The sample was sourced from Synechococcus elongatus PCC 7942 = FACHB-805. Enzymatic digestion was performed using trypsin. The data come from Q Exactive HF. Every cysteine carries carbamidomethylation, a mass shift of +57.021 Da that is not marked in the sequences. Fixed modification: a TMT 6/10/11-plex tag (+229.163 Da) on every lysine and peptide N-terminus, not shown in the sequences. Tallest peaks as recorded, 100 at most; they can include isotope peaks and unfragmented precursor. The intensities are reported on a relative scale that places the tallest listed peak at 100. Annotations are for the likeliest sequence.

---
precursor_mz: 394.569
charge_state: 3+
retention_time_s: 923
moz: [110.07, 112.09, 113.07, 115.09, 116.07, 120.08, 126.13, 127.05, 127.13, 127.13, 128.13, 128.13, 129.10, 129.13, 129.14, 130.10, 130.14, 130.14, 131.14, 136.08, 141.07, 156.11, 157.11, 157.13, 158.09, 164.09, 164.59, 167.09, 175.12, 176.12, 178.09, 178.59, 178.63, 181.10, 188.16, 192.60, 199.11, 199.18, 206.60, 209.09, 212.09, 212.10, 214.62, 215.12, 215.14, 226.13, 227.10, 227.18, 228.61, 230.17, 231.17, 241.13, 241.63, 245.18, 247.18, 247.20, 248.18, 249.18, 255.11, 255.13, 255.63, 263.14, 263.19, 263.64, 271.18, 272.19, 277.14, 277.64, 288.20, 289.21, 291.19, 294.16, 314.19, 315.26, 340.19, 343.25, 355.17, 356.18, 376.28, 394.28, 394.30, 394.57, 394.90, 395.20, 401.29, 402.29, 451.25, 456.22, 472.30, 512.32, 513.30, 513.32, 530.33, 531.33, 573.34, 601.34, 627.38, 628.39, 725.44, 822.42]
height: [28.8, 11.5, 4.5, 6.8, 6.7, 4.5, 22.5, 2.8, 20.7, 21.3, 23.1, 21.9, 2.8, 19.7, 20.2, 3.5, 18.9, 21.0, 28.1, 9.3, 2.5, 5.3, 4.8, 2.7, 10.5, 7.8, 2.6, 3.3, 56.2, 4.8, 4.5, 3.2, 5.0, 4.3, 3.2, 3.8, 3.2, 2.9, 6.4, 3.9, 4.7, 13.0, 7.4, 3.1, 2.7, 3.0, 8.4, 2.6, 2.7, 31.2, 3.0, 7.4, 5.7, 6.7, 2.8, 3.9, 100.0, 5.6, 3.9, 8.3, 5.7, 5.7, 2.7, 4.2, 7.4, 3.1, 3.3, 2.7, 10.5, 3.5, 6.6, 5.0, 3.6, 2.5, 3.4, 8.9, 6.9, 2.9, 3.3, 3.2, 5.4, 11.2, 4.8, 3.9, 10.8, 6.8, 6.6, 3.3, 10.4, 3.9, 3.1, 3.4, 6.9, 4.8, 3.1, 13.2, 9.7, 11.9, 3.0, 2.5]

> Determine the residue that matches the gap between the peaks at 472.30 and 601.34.
A gap of 129.04 fits glutamate (E), residue mass 129.04.

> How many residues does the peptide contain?
Length: 7 residues.

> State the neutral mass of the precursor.
1180.685 Da, where the mass equals 3 times (m/z − 1.00728).

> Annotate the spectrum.
175.12 is y_1; 291.19 is y_4^2; 343.25 is b_1; 472.30 is b_2; 601.34 is b_3; 157.11 is y_1-18; 158.09 is y_1-17; 314.19 is y_2-17; 451.25 is y_3-17; 226.13 is y_3-17^2; 822.42 is y_6-17; 315.26 is a_1; 573.34 is a_3; 394.57 is precursor^3; 110.07 is imm. H; 112.09 is imm. R-17; 230.17 is whole tag; 126.13 is reporter; 127.13 is reporter; 127.13 is reporter; 128.13 is reporter; 128.13 is reporter; 129.13 is reporter; 129.14 is reporter; 130.14 is reporter; 130.14 is reporter; 131.14 is reporter; 176.12 is y_1 isotope; 231.17 is whole tag isotope; 394.90 is precursor^3 isotope

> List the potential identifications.
  IEEIHRR | secure, 98%